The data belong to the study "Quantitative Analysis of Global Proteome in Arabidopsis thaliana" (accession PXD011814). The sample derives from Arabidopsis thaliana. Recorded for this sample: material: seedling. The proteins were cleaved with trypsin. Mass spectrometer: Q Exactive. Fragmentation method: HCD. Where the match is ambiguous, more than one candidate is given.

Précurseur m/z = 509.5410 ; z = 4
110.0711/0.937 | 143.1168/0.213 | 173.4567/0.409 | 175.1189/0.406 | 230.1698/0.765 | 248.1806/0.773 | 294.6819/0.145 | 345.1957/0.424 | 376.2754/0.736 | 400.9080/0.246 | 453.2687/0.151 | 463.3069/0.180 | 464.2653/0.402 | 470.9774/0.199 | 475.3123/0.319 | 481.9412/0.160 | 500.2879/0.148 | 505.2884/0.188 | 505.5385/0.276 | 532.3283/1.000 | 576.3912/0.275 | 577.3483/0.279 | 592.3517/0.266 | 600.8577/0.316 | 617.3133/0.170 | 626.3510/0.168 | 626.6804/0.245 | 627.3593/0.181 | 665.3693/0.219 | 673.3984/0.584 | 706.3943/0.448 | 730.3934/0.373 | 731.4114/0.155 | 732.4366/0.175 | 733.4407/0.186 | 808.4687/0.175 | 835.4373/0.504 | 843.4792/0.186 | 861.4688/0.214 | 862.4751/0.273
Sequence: [TMT6plex]-YAIEEHNK[TMT6plex]ESK[TMT6plex] (secure, 99%)
Formula: C82[13C]12H150N19[15N]3O27
Calculated mass: 2034.1354 Da
Mass error: -0.3 ppm
Share of listed intensity explained: 54%
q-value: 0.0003
Measured neutral mass: 2034.135 Da
Fragment assignments: 110.07 Imm-H, 230.17 tag ion, 376.28 y1+, 400.91 y6+++, 463.31 y2+, 464.27 b2+, 475.31 y4++, 481.94 b8+++, 505.29 precursor-NH3++++, 505.54 precursor-NH3++++ isotope, 532.33 y5++, 577.35 b3+, 592.35 y3+, 600.86 y6++, 665.37 y7++, 706.39 b4+, 835.44 b5+